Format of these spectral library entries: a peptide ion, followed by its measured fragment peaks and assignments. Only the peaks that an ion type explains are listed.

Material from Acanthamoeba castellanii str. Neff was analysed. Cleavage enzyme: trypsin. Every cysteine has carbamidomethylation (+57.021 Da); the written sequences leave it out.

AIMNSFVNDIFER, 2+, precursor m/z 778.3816
102.06 11% "imm E"; 104.05 39% "imm M"; 120.08 27% "imm F"; 157.13 70% "a2"; 175.12 37% "y1"
185.13 53% "b2"; 201.12 10% "int DI-CO"; 202.08 10% "int NS"; 217.14 2% "int IM-CO"; 218.10 3% "int MN-CO"
229.12 4% "int DI"; 235.11 3% "int SF"; 245.13 4% "int IM"; 246.09 23% "int MN"; 316.17 5% "b3"
333.12 13% "int MNS"; 343.16 4% "int NDI"; 451.23 24% "y3"; 517.24 3% "b5"; 547.29 3% "y4-NH3"
564.31 24% "y4"; 679.34 11% "y5"; 793.38 90% "y6"; 892.45 100% "y7"; 1039.52 88% "y8"
1126.55 82% "y9"; 1223.56 16% "y10-NH3"; 1240.59 81% "y10"; 1371.63 29% "y11"
Chance of being right: 99%

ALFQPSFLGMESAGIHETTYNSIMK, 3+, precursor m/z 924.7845
101.07 4% "imm Q"; 110.07 3% "imm H"; 120.08 34% "imm F"; 129.10 6% "y1-H2O"; 130.09 2% "y1-NH3"
136.08 7% "imm Y"; 147.11 4% "y1"; 157.13 8% "a2"; 185.09 2% "int PS"; 185.13 11% "b2"
203.10 1% "int TT"; 276.13 22% "int FQ"; 278.15 4% "y2"; 314.15 2% "int PSF-H2O"; 332.16 4% "int PSF"
332.20 7% "b3"; 460.25 1% "b4"; 592.31 2% "y5"; 776.36 1% "y14^2"; 831.90 2% "y15-H2O^2"
899.43 1% "b17-H2O^2"; 957.47 2% "y8"; 1065.01 4% "y19^2"; 1086.51 2% "y9"; 1099.53 2% "y20-H2O^2"
1108.54 2% "y20^2"; 1223.59 7% "y10"; 1393.66 3% "y12"; 1464.69 4% "y13"; 1551.74 5% "y14"
1868.85 23% "y17"; 1981.93 10% "y18"; 2295.07 8% "b21"; 2313.09 100% "y21"
Chance of being right: 99%

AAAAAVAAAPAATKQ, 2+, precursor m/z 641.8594
101.11 6% "imm K"; 115.09 8% "a2"; 143.08 28% "b2"; 147.08 20% "y1"; 186.12 7% "a3"
214.12 74% "b3"; 240.13 19% "int AAP"; 257.16 20% "y2-H2O"; 275.17 26% "y2"; 285.16 66% "b4"
311.17 32% "int AAAP"; 313.19 9% "int AAAV"; 328.20 18% "a5"; 356.19 74% "b5"; 376.22 19% "y3"
455.26 45% "b6"; 469.28 5% "int PAATK"; 501.27 5% "y5-NH3"; 526.30 62% "b7"; 597.33 28% "b8"
615.35 44% "y6"; 668.37 21% "b9"; 686.38 48% "y7"; 739.40 7% "y8-H2O"; 757.42 100% "y8"
927.52 43% "y10"; 998.56 25% "y11"
Chance of being right: 98%

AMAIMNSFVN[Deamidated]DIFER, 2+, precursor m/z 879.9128
104.05 8% "imm M"; 120.08 23% "imm F"; 157.13 13% "int AI-CO"; 175.09 13% "a2"; 175.12 21% "y1"
185.13 8% "int AI"; 203.08 51% "b2"; 217.14 9% "int IM-CO"; 235.11 2% "int SF"; 245.13 9% "int IM"
246.09 3% "int MN"; 274.12 86% "b3"; 304.16 3% "y2"; 316.17 9% "int MAI"; 333.12 2% "int MNS"
359.21 15% "a4"; 387.21 24% "b4"; 451.23 11% "y3"; 564.31 35% "y4"; 679.34 66% "y5"
777.35 4% "y6-NH3"; 794.37 90% "y6"; 835.38 4% "y14-H2O^2"; 893.44 59% "y7"; 1040.51 31% "y8"
1127.54 65% "y9"; 1241.58 100% "y10"; 1372.62 100% "y11"; 1485.70 7% "y12"
Chance of being right: 99%